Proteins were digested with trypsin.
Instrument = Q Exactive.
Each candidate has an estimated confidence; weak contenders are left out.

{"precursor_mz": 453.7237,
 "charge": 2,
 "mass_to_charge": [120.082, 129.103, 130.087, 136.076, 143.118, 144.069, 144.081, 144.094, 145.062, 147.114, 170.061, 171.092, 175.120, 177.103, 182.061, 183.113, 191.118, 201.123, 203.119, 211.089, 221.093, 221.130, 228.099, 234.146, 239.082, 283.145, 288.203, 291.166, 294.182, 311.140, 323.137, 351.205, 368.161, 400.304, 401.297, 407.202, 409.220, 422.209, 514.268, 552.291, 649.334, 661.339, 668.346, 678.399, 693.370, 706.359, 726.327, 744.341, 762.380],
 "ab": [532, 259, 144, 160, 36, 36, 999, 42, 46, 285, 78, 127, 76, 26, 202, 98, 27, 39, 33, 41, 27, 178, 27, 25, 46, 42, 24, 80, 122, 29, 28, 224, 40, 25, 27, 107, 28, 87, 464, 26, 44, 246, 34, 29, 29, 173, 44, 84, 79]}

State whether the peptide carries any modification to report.
The answer is no.

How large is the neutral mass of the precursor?
Multiplying (m/z − 1.00728) by 2 gives a neutral mass of 905.433 Da.

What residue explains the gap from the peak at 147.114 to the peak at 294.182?
The spacing of 147.068 matches phenylalanine (F), whose residue mass is 147.068.

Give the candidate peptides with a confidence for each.
GSTFYGFK (99%)

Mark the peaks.
147.114: y1; 294.182: y2; 351.205: y3; 514.268: y4; 661.339: y5; 762.380: y6; 145.062: b2; 129.103: y1-18; 130.087: y1-17; 228.099: b3-18; 221.093: int YG; 283.145: int FY-28; 311.140: int FY; 368.161: int FYG; 120.082: immonium F; 136.076: immonium Y

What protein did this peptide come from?
Pyrophosphate--fructose 6-phosphate 1-phosphotransferase subunit beta 1 (PFP-BETA1, Q8W4M5), residues 127 to 134; it is shared, with other genes numbering 1.